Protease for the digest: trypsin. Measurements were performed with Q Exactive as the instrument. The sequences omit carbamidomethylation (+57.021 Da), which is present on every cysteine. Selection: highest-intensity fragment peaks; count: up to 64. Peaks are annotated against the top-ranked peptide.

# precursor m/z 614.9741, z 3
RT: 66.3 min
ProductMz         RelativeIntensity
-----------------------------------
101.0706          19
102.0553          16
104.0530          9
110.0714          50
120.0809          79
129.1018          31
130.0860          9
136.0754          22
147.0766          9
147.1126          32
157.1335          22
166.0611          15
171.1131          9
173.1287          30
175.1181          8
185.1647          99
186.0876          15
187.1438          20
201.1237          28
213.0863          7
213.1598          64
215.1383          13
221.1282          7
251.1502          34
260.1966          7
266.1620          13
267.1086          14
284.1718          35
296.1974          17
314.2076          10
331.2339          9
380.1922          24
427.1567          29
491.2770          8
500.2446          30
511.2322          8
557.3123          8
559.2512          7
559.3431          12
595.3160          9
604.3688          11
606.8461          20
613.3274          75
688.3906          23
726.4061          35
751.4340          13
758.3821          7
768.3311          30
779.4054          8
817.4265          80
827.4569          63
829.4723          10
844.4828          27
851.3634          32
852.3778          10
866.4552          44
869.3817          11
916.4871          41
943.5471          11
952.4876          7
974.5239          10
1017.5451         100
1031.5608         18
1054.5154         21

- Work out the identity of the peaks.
  y1 +K = 147.11, y2 +H = 284.17, y4 +SE = 500.24, y5 +L = 613.33, y6 +I = 726.41, y7 +T = 827.46, y8 +F = 974.52, b2 +IH = 251.15, b3 +E = 380.19, b4 +M = 511.23, b6 +QE = 768.33, b7 +T = 869.38, b9 2+ +FT = 559.25, y1-H2O = 129.10, y1-NH3 = 130.09, y2-H2O = 266.16, y5-H2O = 595.32, b7-H2O = 851.36, internal-ILS-H2O = 296.20, internal-ILS = 314.21, Q immonium = 101.07, E immonium = 102.06, M immonium = 104.05, H immonium = 110.07, F immonium = 120.08

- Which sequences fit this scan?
  IHEMQETFTILSEHK
How sure: firm, 99%

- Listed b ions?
  b2, b3, b4, b6, b7 and b9.

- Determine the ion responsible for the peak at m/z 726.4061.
  The identity of the m/z 726.4061 peak is y6: the last 6 residues (ILSEHK), charge 1+.